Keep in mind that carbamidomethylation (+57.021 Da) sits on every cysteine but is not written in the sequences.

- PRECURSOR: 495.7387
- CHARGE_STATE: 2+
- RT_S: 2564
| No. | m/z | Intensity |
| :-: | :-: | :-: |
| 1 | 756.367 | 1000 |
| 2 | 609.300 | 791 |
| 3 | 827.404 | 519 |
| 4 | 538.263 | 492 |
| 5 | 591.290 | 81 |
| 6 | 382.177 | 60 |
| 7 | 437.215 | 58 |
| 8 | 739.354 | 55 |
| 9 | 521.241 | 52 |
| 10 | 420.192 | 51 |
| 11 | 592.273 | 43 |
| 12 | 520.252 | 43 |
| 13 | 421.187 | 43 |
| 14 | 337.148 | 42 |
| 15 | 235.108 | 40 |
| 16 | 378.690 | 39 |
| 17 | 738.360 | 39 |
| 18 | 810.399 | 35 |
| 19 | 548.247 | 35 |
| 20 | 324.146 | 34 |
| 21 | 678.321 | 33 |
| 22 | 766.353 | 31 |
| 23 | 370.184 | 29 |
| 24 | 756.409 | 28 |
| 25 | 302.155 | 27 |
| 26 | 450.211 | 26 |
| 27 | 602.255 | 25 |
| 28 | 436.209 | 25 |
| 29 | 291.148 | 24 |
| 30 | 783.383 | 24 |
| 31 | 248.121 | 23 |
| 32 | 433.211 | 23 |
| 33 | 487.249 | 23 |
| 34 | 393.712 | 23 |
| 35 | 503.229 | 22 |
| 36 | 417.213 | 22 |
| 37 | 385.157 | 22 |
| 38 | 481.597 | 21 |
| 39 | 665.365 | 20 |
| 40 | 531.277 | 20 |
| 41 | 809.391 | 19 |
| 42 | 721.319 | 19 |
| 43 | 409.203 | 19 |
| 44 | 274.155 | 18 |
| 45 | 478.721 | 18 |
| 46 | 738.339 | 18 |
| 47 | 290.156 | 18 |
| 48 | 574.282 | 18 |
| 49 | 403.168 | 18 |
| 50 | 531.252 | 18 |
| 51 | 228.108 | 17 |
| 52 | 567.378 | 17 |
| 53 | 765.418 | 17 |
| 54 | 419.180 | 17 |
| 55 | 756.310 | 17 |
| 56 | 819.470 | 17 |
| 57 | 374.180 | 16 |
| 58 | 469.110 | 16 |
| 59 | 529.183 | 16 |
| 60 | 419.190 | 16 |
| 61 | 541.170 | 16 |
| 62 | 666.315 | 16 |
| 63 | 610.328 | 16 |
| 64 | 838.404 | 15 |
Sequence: YAFATFDR
Probability correct: 99%
Modifications: none
Monoisotopic mass: 989.4607 Da
Share of listed intensity explained: 75%
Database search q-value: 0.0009
Matched peaks: 756.367 -> y6, 609.300 -> y5, 827.404 -> y7, 538.263 -> y4, 591.290 -> y5-H2O, 382.177 -> b3, 437.215 -> y3, 521.241 -> y4-NH3, 420.192 -> y3-NH3, 592.273 -> y5-NH3, 520.252 -> y4-H2O, 235.108 -> b2, 378.690 -> y6²⁺, 738.360 -> y6-H2O, 809.391 -> y7-H2O

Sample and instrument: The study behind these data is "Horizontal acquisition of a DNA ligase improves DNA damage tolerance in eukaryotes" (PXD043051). Origin (species): Adineta vaga. Conditions of this sample: material: whole animal soluble protein extract. Peptides were generated by digestion with trypsin. For these measurements the instrument was timsTOF Pro.